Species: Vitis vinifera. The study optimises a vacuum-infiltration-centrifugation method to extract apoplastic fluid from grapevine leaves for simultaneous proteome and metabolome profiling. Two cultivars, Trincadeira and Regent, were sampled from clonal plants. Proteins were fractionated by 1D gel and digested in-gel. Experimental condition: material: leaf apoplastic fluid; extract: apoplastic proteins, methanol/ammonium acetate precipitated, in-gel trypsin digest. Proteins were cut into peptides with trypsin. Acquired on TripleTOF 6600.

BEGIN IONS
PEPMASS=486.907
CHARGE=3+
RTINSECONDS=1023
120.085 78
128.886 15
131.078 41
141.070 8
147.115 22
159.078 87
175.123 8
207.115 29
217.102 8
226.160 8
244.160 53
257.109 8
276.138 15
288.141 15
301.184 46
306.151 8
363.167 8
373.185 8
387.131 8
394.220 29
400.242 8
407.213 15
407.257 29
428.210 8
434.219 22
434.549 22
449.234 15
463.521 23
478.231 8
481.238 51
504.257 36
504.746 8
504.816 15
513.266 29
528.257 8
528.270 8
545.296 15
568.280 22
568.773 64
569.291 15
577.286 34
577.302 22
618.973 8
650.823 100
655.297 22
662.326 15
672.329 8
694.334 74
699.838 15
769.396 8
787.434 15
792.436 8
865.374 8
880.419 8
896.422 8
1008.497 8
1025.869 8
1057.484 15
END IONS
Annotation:
147.115  y1 +K
244.160  y2 +P
407.213  y3 +Y
769.396  y6 +M(+15.99)SK
449.234  y7++ +Q
513.266  y8++ +Q
577.286  y9++ +Q
650.823  y10++ +F
694.334  y11++ +S
159.078  b2 +AS
306.151  b3 +F
434.219  b4 +Q
226.160  y2-H2O
880.419  y7-NH3
1008.497  y8-NH3
504.257  y8-H2O++
504.746  y8-NH3++
545.296  y9-CH4SO++
568.280  y9-H2O++
568.773  y9-NH3++
141.070  b2-H2O
288.141  b3-H2O
672.329  b6-H2O
131.078  a2
481.238  parent-NH3+++
276.138  internal FQ
363.167  internal SFQ
Shortlist:
  ASFQQQM(+15.99)SKYPK, very high
Formula: C64H99N17O20S
Calculated mass: 1457.6973 Da
Observed mass: 1457.699 Da
Order taken from the database: M7-K9